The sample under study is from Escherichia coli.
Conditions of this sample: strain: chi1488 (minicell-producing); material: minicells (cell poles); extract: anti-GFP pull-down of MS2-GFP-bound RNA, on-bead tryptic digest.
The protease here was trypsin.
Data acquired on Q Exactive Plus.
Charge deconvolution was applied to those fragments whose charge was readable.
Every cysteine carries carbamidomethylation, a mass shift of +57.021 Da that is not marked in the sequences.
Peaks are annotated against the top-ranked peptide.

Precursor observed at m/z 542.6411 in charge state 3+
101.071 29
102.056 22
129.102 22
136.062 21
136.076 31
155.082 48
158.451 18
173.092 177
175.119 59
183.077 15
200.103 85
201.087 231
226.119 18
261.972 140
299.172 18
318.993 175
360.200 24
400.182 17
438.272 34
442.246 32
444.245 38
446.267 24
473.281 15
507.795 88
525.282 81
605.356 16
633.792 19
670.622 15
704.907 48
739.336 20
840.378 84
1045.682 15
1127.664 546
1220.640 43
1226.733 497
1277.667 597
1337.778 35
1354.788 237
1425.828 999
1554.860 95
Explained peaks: y1 at 175.119, y8++ at 507.795, y9 at 1127.664, y10 at 1226.733, y11 at 1354.788, y12 at 1425.828, y13 at 1554.860, b2 at 201.087, b4 at 400.182, y7-H2O++ at 442.246, y10-NH3++ at 605.356, y12-NH3++ at 704.907, b2-H2O at 183.077, a2 at 173.092, internal AQ at 200.103, internal AQV at 299.172, imm(Q) at 101.071, imm(E) at 102.056
Top candidate: AEAQVIIEQANKRR [0.99]
Molecular formula: C68H120N24O22
Precursor mass error: +0.3 ppm
Matched intensity: 68%
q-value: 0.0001
Protein: ATP synthase subunit b (atpF, P0ABA2)
Position in protein: 70-83
Measured neutral mass: 1624.901 Da
Stretches of unproven order: I7-R13